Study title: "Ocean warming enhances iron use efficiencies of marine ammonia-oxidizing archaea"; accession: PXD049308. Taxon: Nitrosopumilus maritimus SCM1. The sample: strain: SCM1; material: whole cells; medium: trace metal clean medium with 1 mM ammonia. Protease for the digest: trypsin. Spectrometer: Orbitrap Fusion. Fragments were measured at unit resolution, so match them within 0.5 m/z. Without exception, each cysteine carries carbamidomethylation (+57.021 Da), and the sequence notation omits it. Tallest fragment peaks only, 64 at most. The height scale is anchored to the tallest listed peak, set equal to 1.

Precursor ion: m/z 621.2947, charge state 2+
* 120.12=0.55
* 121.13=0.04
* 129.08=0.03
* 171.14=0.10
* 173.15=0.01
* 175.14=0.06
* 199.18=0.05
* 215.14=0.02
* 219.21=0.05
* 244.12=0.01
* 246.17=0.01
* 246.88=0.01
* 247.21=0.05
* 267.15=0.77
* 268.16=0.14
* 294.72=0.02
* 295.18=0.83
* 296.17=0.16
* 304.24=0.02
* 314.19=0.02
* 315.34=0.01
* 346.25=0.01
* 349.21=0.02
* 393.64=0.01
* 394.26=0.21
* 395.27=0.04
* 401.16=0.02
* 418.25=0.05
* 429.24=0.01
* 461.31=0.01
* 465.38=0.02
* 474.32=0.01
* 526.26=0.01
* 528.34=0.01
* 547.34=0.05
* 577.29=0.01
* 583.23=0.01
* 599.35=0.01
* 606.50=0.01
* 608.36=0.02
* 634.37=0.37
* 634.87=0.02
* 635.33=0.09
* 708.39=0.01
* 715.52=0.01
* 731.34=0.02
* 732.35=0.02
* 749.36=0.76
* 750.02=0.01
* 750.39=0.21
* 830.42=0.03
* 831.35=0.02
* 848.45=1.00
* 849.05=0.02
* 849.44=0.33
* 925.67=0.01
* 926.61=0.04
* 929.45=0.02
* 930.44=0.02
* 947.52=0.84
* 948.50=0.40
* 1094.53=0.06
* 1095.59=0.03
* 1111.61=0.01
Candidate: FFVVDSENER [confident]
Mods: none
Calculated monoisotopic mass: 1240.5724 Da
Matched intensity: 71%
Cleavages seen: 9 of 9
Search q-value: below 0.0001
Species: Nitrosopumilus maritimus
Observed mass: 1240.575 Da
Residues whose order the peaks leave open: none
Explained peaks:
  175.14 y1
  267.15 a2
  295.18 b2
  304.24 y2
  394.26 b3
  395.27 b3 M+1
  401.16 y3-NH3
  418.25 y3
  465.38 a4
  547.34 y4
  608.36 b5
  634.37 y5
  732.35 y6-NH3
  749.36 y6
  830.42 y7-H2O
  848.45 y7
  929.45 y8-H2O
  947.52 y8
  948.50 y8 M+1
  1094.53 y9
  1095.59 y9 M+1